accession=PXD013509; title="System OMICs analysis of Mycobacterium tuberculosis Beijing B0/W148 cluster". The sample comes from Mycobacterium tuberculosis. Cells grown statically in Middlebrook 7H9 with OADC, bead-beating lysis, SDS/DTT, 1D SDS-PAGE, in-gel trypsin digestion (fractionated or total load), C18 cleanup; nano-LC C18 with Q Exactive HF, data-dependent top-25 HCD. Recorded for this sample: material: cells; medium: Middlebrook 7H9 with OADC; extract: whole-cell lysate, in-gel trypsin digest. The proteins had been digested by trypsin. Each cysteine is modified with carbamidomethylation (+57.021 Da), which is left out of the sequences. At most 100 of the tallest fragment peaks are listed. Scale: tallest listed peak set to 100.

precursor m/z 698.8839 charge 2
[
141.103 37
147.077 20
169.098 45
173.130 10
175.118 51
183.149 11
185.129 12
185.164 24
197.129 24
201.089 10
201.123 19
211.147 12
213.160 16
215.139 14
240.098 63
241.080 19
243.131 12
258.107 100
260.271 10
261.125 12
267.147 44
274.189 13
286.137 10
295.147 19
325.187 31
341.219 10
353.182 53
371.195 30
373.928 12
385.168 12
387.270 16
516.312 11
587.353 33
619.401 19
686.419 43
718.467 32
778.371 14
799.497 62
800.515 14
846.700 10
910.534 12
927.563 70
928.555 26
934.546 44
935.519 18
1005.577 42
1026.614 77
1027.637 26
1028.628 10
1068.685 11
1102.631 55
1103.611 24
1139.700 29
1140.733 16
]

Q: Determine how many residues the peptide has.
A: The peptide is 12 residues long.

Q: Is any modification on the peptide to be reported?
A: Nope.

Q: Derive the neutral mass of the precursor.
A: The value is 1395.753 Da, the product of (m/z − 1.00728) and 2.

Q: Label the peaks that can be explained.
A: 175.118: y1; 619.401: y5; 718.467: y6; 934.546: y8; 1005.577: y9; 1102.631: y10; 295.147: b2; 778.371: b7; 267.147: a2

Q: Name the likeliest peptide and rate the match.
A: FFPATDVAILFR
Match probability: 0.99